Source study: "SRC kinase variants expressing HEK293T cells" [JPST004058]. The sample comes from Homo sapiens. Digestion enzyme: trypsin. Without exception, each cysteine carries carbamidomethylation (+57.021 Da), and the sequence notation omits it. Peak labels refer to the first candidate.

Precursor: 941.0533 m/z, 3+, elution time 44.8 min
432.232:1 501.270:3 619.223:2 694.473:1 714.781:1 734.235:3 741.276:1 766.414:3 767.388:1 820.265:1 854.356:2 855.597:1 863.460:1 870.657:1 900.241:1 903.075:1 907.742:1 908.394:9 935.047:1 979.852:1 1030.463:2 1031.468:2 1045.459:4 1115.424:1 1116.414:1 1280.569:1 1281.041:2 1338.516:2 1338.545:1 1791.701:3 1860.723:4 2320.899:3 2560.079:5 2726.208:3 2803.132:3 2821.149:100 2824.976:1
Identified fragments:
501.270: y4
766.414: y7 +PPA
863.460: y8 +P
432.232: y8^2
1030.463: y9 +S[Phospho]
619.223: b4
734.235: b5 +D
1115.424: b8 +PFH
714.781: b11^2 +PTD
1791.701: b14 +EAY
979.852: b15^2 +S[Phospho]
2320.899: b19
1860.723: b15-H3PO4
1116.414: b18-H2O^2
908.394: precursor-H3PO4^3
935.047: precursor-H2O^3
2821.149: precursor
1031.468: y9+i
Proposed peptides:
1. FDIY[Phospho]DPFHPTDEAYS[Phospho]PPPAPEQK (confidence 0.90)
PTMs: phosphorylation on Y4 and phosphorylation on S15 | Monoisotopic mass: 2820.1398 Da | Mass error: -0.6 ppm | Intensity explained: 81% | Bonds covered: 8 of 22 | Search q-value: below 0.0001 | From protein: Splicing factor, arginine/serine-rich 19 (SCAF1, Q9H7N4) | Position in protein: 225-247 | Precursor neutral mass: 2820.138 Da | Residues the ladder does not order: F1-Y4, P6-H8, P9-D11, E12-Y14, P17-A19, P20-K23